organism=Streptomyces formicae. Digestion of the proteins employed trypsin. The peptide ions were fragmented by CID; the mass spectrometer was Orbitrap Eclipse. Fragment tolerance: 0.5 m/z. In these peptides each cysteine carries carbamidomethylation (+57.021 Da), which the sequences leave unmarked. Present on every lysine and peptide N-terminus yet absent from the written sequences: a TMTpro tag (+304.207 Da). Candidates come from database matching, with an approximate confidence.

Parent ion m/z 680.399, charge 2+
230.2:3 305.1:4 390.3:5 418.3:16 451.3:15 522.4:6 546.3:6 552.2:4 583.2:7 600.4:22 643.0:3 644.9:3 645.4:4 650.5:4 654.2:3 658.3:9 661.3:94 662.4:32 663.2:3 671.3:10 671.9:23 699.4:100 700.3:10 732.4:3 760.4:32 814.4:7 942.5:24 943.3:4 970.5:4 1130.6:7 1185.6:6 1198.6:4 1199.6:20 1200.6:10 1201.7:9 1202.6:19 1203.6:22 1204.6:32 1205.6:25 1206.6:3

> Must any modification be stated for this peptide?
No, nothing to report.

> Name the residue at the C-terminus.
Residue: arginine (R).

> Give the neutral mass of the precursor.
The expression (m/z − 1.00728) × 2 evaluates to 1358.783 Da.

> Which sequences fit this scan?
LQDVPLTNR - near certain

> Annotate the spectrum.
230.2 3 n/a
305.1 4 n/a
390.3 5 n/a
418.3 16 b1
451.3 15 n/a
522.4 6 n/a
546.3 6 b2
552.2 4 n/a
583.2 7 y5-NH3
600.4 22 y5
643.0 3 n/a
644.9 3 n/a
645.4 4 n/a
650.5 4 n/a
654.2 3 n/a
658.3 9 n/a
661.3 94 b3
662.4 32 b3 13C
663.2 3 n/a
671.3 10 prec-H2O^2+
671.9 23 n/a
699.4 100 y6
700.3 10 y6 13C
732.4 3 a4
760.4 32 b4
814.4 7 y7
942.5 24 y8
943.3 4 y8 13C
970.5 4 b6
1130.6 7 n/a
1185.6 6 b8
1198.6 4 n/a
1199.6 20 n/a
1200.6 10 n/a
1201.7 9 n/a
1202.6 19 n/a
1203.6 22 n/a
1204.6 32 n/a
1205.6 25 n/a
1206.6 3 n/a